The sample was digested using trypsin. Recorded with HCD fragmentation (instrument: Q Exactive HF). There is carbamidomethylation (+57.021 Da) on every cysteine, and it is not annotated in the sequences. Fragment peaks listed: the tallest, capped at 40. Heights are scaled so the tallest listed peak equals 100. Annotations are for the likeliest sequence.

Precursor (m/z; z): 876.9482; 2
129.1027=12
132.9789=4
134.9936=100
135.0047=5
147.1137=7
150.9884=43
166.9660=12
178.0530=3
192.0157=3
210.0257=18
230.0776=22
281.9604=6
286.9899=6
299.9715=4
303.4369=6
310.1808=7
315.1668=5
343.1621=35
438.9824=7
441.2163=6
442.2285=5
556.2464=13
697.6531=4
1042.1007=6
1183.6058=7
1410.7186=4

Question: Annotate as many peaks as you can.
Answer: 147.1137 [y1]; 310.1808 [y2]; 441.2163 [y3]; 556.2464 [y4]; 1183.6058 [y10]; 1410.7186 [y12]; 230.0776 [b2]; 343.1621 [b3]; 442.2285 [b4]; 129.1027 [y1-H2O]; 315.1668 [a3]

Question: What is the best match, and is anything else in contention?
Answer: NDIVQSLEKAVDMYK
P(correct): 99%